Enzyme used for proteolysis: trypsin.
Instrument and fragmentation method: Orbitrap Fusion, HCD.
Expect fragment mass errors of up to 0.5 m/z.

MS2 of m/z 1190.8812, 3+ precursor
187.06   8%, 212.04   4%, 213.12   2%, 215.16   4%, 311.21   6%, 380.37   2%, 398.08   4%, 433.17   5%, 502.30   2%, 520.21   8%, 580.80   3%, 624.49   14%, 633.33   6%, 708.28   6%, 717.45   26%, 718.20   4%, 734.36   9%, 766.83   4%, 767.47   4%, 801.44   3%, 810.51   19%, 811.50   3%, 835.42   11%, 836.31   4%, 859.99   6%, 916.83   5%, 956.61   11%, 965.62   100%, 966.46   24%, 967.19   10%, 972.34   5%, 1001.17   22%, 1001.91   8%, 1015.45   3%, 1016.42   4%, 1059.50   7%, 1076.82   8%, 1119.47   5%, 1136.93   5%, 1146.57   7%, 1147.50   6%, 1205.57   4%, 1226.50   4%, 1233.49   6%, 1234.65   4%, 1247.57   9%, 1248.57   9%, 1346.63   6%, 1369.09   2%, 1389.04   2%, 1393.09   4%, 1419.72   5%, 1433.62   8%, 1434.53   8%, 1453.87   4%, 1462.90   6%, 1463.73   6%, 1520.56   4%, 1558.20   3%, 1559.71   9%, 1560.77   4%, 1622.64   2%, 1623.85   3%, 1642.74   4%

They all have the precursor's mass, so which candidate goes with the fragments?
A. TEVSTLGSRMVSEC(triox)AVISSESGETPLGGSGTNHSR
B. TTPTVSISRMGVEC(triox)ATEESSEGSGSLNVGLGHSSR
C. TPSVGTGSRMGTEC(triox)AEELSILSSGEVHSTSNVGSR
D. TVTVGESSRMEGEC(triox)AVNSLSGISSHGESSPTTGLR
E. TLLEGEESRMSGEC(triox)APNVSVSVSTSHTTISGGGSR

E: TLLEGEESRMSGEC(triox)APNVSVSVSTSHTTISGGGSR.

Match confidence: 90%
Explained peaks: 965.62: y20++, 717.45: y15++, 1001.17: y21++, 810.51: y17++, 624.49: y13++, 835.42: y9, 956.61: y20-H2O++, 734.36: y8, 1247.57: y13, 1248.57: y13 iso1, 520.21: y6, 1434.53: y15 iso1, 1433.62: y15, 187.06: a2, 1059.50: y11, 1146.57: b10, 1233.49: b11, 633.33: y7, 1346.63: y14, 859.99: y18++, 972.34: y10, 433.17: y5, 1419.72: b13, 215.16: b2, 836.31: y9 iso1, 1234.65: b11 iso1, 1205.57: a11, 766.83: y16++, 1015.45: b9, 801.44: y17-H2O++, 580.80: y12++, 502.30: y6-H2O